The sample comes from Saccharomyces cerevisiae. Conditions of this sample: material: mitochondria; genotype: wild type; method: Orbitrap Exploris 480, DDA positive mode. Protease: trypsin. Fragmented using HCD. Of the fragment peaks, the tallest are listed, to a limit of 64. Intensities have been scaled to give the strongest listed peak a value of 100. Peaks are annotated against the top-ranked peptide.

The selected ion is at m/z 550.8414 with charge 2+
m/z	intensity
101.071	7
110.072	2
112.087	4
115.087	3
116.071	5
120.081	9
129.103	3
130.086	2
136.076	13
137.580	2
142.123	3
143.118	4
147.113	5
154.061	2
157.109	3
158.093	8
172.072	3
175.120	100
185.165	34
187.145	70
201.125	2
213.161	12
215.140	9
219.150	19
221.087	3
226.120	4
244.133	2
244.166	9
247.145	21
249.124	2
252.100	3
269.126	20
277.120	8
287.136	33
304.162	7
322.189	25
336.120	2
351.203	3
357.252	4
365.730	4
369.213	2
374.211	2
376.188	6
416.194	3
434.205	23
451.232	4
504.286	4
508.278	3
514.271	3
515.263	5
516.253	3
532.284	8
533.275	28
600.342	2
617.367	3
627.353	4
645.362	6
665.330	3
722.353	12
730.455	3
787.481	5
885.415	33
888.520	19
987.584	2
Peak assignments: 147.113 -> y1, 244.166 -> y2, 357.252 -> y3, 730.455 -> y6, 365.730 -> y6++, 787.481 -> y7, 888.520 -> y8, 987.584 -> y9, 213.161 -> b2, 129.103 -> y1-H2O, 130.086 -> y1-NH3, 185.165 -> a2, 136.076 -> imm Y
Rank 1: IVTGPLYLPK (98%)
Calculated mass: 1099.6641 Da; Share of listed intensity explained: 17%; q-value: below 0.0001; Source protein: Mitochondrial nuclease (NUC1, P08466); Protein positions: 193-202; Observed mass: 1099.668 Da